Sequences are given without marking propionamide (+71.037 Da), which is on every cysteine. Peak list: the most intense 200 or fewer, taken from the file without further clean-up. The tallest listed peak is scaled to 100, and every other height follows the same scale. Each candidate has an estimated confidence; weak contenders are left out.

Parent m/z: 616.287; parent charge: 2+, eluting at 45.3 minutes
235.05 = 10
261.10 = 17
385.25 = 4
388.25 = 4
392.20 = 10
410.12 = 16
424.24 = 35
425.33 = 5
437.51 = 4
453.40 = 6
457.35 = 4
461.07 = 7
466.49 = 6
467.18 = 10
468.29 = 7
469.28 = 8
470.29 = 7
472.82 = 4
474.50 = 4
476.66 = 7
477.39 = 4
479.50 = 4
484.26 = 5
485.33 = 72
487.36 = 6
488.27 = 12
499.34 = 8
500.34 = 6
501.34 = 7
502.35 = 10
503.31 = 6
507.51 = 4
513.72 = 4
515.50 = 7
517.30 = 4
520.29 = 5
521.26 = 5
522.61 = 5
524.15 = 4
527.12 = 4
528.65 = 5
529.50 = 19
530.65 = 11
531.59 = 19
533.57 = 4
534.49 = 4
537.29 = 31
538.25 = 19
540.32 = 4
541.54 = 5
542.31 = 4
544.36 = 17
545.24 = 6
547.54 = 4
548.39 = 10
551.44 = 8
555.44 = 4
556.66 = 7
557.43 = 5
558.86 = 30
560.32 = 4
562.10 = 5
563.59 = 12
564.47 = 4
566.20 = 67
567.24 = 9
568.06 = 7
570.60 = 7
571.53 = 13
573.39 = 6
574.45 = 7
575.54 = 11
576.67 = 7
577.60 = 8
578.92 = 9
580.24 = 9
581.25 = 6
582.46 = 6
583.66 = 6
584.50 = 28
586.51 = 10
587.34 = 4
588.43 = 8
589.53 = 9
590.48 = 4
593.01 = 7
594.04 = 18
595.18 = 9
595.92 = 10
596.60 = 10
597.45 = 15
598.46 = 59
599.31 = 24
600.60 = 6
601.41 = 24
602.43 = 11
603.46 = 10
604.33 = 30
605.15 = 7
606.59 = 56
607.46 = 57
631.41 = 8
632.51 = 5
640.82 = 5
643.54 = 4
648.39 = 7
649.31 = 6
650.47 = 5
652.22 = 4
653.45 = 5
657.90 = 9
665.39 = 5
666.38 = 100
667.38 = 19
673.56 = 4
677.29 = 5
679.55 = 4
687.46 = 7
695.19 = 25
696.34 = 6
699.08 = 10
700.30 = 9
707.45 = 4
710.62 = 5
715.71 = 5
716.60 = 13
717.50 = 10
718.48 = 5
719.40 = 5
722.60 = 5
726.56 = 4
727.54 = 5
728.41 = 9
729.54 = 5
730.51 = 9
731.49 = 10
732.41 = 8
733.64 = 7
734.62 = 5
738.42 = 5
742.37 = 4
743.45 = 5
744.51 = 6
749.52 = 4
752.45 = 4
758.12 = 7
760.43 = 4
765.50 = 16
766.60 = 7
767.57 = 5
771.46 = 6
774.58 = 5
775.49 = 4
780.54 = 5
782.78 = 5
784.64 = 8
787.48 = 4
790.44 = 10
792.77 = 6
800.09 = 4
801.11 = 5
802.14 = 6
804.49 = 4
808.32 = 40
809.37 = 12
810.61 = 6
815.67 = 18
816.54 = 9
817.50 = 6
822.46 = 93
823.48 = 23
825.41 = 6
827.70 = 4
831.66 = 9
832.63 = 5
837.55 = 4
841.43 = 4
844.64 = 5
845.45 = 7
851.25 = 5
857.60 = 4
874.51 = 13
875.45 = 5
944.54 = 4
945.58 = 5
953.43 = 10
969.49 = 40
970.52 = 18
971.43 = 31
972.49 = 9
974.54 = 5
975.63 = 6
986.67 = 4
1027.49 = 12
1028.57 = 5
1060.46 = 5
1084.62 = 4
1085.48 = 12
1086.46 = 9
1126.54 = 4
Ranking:
  DFM[+15.9949]GVELYNK: high, 99%
PTMs: oxidation on M3; Molecular formula: C55H82N12O18S; Bond coverage: 9 of 9; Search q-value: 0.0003
Peaks accounted for:
ion	m/z
a2	235.05
y2	261.10
b3-H2O	392.20
b3	410.12
y3	424.24
y3 iso1	425.33
b4	467.18
y8++	485.33
y4	537.29
y9++	558.86
b5	566.20
b5 iso1	567.24
prec-H2O++	607.46
y5-H2O	648.39
y5	666.38
y5 iso1	667.38
b6-H2O	677.29
b6	695.19
b6 iso1	696.34
y6	765.50
y6 iso1	766.60
b7-H2O	790.44
b7	808.32
b7 iso1	809.37
y7	822.46
y7 iso1	823.48
b8-H2O	953.43
y8	969.49
y8 iso1	970.52
b8	971.43
b8 iso1	972.49
b9	1085.48
b9 iso1	1086.46

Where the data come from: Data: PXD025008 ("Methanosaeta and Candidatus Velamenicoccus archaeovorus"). Metaproteomics of a methanogenic limonene-degrading enrichment culture containing Methanosaeta and the Omnitrophica (OP3) epibiont Candidatus Velamenicoccus archaeovorus, to study its predatory metabolism. Two replicate cultures were split by differential centrifugation into three cell fractions (10kS cells, 100S aggregates, 100S cells), each separated by SDS-PAGE into 10 gel slices. The sample: run type: fraction series; organism: Methanosaeta and Candidatus Velamenicoccus archaeovorus (enrichment culture); material: cells; medium: methanogenic medium with limonene as carbon source; fraction: gel slice 02. Enzyme: trypsin. The mass spectrometer used was LTQ Orbitrap Velos, with CID as the fragmentation method. Low-resolution MS/MS; allow 0.5 m/z on fragment masses.